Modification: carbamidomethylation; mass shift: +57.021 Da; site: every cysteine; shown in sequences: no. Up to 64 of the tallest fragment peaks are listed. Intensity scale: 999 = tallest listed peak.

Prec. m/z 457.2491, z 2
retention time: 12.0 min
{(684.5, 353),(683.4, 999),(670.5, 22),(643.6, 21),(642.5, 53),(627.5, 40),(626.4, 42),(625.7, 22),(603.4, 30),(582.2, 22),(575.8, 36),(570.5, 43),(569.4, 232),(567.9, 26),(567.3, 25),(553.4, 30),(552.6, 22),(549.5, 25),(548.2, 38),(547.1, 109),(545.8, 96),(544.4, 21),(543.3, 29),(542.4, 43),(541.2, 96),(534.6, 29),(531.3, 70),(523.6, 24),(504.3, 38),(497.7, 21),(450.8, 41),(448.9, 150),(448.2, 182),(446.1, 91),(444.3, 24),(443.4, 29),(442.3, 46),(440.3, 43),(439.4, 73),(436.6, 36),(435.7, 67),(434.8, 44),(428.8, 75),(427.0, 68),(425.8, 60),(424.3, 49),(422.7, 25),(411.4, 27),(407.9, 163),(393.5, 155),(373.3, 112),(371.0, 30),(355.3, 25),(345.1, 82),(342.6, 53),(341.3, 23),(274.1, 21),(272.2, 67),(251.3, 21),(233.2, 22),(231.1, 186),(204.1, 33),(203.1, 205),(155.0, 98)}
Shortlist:
1) VMGGPVTPR 0.99
Monoisotopic mass: 912.4851 Da | Mass error: -1.6 ppm | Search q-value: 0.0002 | Protein: Rhodopsin-sensitive cGMP 3',5'-cyclic phosphodiesterase subunit gamma (Pde6g, A6HLC9) | Taxon: Rattus norvegicus
Interpreted peaks: 203.1: a2, 231.1: b2, 272.2: y2, 345.1: b4, 355.3: y3-H2O, 373.3: y3, 407.9: y8²⁺, 424.3: b5-H2O, 442.3: b5, 448.2: precursor-H2O²⁺, 541.2: b6, 542.4: b6 M+1, 569.4: y5, 570.5: y5 M+1, 626.4: y6, 642.5: b7, 643.6: b7 M+1, 683.4: y7, 684.5: y7 M+1

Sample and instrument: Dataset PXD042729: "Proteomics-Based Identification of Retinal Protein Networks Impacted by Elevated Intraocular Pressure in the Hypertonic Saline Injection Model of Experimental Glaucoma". The sample was prepared from Rattus norvegicus. Experimental condition: strain: Brown Norway; material: retina; health: ocular hypertension; treatment: hypertonic saline episcleral vein injection; time: 3 weeks after ocular hypertension. For digestion, trypsin was used. These spectra were measured on LTQ Orbitrap Velos. Fragment m/z values are accurate only to about 0.5.